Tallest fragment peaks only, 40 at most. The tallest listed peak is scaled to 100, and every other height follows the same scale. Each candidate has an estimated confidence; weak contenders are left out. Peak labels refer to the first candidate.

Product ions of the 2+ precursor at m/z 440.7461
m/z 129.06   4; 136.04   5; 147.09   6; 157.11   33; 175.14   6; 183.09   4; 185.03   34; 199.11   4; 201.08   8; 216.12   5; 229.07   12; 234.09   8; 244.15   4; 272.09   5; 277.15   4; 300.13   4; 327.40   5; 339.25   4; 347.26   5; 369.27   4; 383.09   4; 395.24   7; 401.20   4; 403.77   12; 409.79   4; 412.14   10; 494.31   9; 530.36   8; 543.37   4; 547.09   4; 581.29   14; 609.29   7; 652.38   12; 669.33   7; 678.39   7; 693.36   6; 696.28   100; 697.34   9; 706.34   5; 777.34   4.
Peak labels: y1+ +K at 147.09, y2+ +S at 234.09, y3+ +I at 347.26, y4+ +F at 494.31, y5+ +D at 609.29, y6+ +S at 696.28, b2+ +AL at 185.03, b3+ +S at 272.09, y1-H2O+ at 129.06, y2-H2O+ at 216.12, y6-H2O+ at 678.39, b4-H2O+ at 369.27, a2+ at 157.11, a3+ at 244.15, a7+ at 706.34, y6+ isotope at 697.34
Ranking:
#1 ALSDFISK: 0.99
PTMs: none; Chemical formula: C40H65N9O13; Calculated monoisotopic mass: 879.4702 Da; Error: +8.5 ppm; Intensity explained: 60%; Bonds covered: 6 of 7; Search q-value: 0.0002; Order taken from the database: A1-L2

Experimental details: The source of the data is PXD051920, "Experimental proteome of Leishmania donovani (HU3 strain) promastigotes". Sample: Leishmania donovani. Conditions of this sample: strain: HU3; material: promastigote cells; time: mid-logarithmic growth phase; medium: RPMI with 10% fetal bovine serum and hemin. Enzyme: trypsin. The data come from LTQ Orbitrap Velos. Fragment m/z values are accurate only to about 0.5.